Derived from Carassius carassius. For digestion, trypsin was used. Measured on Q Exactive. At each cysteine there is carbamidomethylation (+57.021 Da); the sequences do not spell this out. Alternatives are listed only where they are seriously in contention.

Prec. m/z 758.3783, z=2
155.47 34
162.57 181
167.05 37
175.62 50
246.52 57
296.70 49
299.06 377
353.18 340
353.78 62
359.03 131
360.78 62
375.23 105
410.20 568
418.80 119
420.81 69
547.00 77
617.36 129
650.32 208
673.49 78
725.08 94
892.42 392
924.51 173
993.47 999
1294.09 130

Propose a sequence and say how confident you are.
(-17.03)-QIQGLTCDLESLR
Estimated probability: 99%

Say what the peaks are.
b3 = 353.18, y3 = 375.23, b4 = 410.20, y5 = 617.36, y7 = 892.42, y8 = 993.47

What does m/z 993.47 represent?
m/z 993.47: y8, the last 8 residues (TCDLESLR), charge 1+.

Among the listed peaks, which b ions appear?
b3 and b4.

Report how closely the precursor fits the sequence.
Referenced to the computed m/z of 758.3772, the error is +1.4 ppm.